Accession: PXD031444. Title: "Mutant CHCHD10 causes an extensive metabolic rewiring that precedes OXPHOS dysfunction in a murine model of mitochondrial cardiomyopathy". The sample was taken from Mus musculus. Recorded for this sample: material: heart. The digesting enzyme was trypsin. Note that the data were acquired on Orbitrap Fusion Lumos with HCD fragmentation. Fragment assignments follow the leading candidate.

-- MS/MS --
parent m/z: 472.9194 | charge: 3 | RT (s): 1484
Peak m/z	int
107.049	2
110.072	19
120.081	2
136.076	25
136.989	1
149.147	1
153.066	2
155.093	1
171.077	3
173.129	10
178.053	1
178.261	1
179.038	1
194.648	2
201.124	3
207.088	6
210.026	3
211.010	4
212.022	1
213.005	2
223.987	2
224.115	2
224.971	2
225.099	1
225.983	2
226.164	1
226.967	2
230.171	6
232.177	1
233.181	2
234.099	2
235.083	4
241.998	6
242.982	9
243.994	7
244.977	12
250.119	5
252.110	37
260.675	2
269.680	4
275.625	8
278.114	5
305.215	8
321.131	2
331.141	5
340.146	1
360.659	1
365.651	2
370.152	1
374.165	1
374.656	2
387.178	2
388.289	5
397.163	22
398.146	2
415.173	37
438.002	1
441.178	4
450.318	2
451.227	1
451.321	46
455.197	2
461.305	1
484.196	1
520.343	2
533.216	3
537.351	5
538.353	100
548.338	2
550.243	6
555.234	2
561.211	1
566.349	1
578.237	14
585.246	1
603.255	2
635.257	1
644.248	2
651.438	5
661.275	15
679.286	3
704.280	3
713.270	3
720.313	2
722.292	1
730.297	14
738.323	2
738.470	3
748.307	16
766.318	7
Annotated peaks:
* 451.32 = y1 +K[+304.2071]
* 226.16 = y1(2+)
* 538.35 = y2 +S
* 269.68 = y2(2+)
* 651.44 = y3 +I
* 738.47 = y4 +S
* 252.11 = b2 +HN
* 415.17 = b3 +Y
* 578.24 = b4 +Y
* 679.29 = b5 +T
* 340.15 = b5(2+)
* 766.32 = b6 +S
* 520.34 = y2-18
* 260.68 = y2-18(2+)
* 234.10 = b2-18
* 235.08 = b2-17
* 397.16 = b3-18
* 398.15 = b3-17
* 561.21 = b4-17
* 661.28 = b5-18
* 331.14 = b5-18(2+)
* 748.31 = b6-18
* 374.66 = b6-18(2+)
* 224.12 = a2
* 387.18 = a3
* 550.24 = a4
* 738.32 = a6
* 173.13 = SI-28 internal
* 201.12 = SI internal
* 250.12 = NY-28 internal
* 278.11 = NY internal
* 441.18 = NYY internal
* 110.07 = H immonium
* 136.08 = Y immonium
* 305.22 = intact tag
Candidates: {"HNYYTSISK[+304.2071]": "99%"}
PTMs: a TMTpro tag on K9
Formula: C58[13C]7H98N14[15N]2O19
Error: -0.4 ppm
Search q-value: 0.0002
From protein: Phosphoglycerate mutase 2 (Pgam2, O70250)
Protein positions: 130-138
Observed mass: 1415.736 Da